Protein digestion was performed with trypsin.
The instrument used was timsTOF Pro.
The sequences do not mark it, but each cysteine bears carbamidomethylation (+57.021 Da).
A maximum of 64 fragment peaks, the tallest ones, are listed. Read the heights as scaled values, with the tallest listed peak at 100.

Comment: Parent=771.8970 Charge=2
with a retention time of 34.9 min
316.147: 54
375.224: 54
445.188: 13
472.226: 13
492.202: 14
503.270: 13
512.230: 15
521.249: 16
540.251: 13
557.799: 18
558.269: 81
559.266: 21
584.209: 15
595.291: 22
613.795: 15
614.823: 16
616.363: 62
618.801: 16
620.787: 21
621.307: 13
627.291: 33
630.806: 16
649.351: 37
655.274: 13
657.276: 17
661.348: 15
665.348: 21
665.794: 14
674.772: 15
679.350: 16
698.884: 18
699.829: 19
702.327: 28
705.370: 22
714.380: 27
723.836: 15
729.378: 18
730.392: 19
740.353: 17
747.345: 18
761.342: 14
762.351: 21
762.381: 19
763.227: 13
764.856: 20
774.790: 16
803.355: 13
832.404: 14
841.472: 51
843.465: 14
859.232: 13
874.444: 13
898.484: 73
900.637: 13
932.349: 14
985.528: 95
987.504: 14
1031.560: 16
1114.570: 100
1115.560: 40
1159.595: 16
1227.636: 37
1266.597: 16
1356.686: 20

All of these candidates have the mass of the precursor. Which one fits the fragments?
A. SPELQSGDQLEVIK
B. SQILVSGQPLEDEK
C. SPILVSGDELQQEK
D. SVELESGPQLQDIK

D, SVELESGPQLQDIK. The counts of b and y ions that match are 0 for A, 0 for B, 0 for C and 12 for D.

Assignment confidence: 99%
Explained peaks: y10 = 1114.570 | y9 = 985.528 | b5 = 558.269 | y8 = 898.484 | y5 = 616.363 | y3 = 375.224 | b3 = 316.147 | y7 = 841.472 | y11 = 1227.636 | b6-H2O = 627.291 | b7 = 702.327 | y12 = 1356.686 | y10++ = 557.799 | b12-NH3 = 1266.597 | y4 = 503.270